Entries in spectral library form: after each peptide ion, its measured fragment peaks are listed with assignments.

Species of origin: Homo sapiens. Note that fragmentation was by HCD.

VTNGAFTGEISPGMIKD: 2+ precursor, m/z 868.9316
- 110.071 | 9,
- 120.081 | 16 (immonium F),
- 128.107 | 6,
- 129.102 | 38,
- 136.076 | 6,
- 147.113 | 11,
- 172.072 | 17,
- 173.129 | 20 (a2),
- 175.119 | 13,
- 183.113 | 13 (b2-H2O),
- 201.124 | 19 (b2),
- 216.098 | 9,
- 226.082 | 7,
- 227.176 | 6,
- 242.114 | 7 (internal-SPG),
- 243.109 | 34 (internal-NGA),
- 249.124 | 7,
- 261.156 | 15,
- 262.140 | 28 (y2),
- 273.120 | 21 (internal-TNG),
- 286.122 | 29 (internal-PGM),
- 288.120 | 8 (internal-TGE),
- 297.156 | 11 (b3-H2O),
- 299.135 | 14,
- 309.119 | 8,
- 326.146 | 11,
- 327.130 | 16,
- 344.157 | 20 (internal-TNGA),
- 354.203 | 8,
- 371.212 | 19,
- 372.188 | 15 (b4),
- 373.153 | 16 (internal-SPGM),
- 374.239 | 6,
- 375.224 | 12 (y3),
- 398.204 | 12,
- 399.206 | 29 (internal-PGMI),
- 415.230 | 11 (a5),
- 417.245 | 8,
- 425.217 | 6 (b5-H2O),
- 426.199 | 8 (b5-NH3),
- 443.226 | 10 (b5),
- 446.201 | 6,
- 453.269 | 6,
- 474.201 | 7,
- 486.239 | 17,
- 506.260 | 5 (y4),
- 527.301 | 18 (internal-PGMIK),
- 545.307 | 7,
- 557.229 | 6,
- 562.300 | 8,
- 602.333 | 8,
- 614.334 | 8,
- 659.355 | 23,
- 660.339 | 100 (y6),
- 746.373 | 8,
- 747.371 | 44 (y7),
- 851.400 | 7,
- 860.440 | 12,
- 1046.496 | 31,
- 1147.539 | 40,
- 1294.599 | 40,
- 1294.753 | 6,
- 1365.631 | 7,
- 1422.652 | 10
Certainty: 99%